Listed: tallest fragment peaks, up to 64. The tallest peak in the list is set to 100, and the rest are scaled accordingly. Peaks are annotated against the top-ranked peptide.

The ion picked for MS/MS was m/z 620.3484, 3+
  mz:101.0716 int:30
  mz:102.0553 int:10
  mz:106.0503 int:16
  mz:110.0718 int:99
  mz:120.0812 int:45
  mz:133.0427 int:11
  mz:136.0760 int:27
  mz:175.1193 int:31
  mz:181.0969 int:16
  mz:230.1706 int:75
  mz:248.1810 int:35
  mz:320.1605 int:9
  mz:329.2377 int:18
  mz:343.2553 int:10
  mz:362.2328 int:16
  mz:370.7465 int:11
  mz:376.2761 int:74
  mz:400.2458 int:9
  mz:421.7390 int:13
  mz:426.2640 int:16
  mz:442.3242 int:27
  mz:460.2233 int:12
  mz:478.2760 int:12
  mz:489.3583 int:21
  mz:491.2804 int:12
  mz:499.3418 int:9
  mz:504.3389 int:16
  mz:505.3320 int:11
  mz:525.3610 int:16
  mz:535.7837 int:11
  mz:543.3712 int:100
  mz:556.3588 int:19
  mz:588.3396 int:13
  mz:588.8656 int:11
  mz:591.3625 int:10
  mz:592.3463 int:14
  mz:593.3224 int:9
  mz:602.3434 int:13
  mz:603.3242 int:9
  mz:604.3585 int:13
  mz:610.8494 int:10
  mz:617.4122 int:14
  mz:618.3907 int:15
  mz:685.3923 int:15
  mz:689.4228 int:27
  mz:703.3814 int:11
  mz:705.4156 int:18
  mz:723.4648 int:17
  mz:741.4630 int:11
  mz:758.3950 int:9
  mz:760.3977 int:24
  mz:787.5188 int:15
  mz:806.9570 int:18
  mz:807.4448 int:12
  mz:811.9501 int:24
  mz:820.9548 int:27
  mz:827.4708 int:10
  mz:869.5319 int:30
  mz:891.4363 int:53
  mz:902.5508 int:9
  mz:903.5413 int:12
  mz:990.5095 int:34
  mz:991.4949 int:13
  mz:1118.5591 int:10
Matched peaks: 101.0716 -> Imm-Q; 106.0503 -> y1; 230.1706 -> cleaved tag; 329.2377 -> b1; 442.3242 -> b2; 460.2233 -> int TQVM; 525.3610 -> b3-H2O; 543.3712 -> b3; 685.3923 -> b10++; 723.4648 -> b5-H2O; 741.4630 -> b5; 760.3977 -> y7; 811.9501 -> b13-H2O++; 820.9548 -> b13++; 869.5319 -> b6; 891.4363 -> y8; 990.5095 -> y9; 1118.5591 -> y10
Best hit: [TMT6plex]-VLTPTQVMNRPSSIS, 99%
Chemical formula: C77[13C]4H140N21[15N]O25S; Calculated mass: 1858.0185 Da; Explained intensity: 39%; Cleavages seen: 10 of 14; Source protein: Phosphatidylethanolamine-binding protein 1 (Pebp1, P31044); Taxon: Rattus norvegicus; Measured neutral mass: 1858.023 Da; Cleavage: one end was not made by the enzyme; Order not fixed by the main ion series: P4-T5, N9-R10, P11-S13

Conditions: The sample was taken from Rattus norvegicus. Sample details: material: adenohypophysis; multiplexed conditions: negative control and GnRH (gonadorelin) treated. Proteolysis was carried out with trypsin. Acquisition details: instrument Q Exactive HF, fragmentation HCD.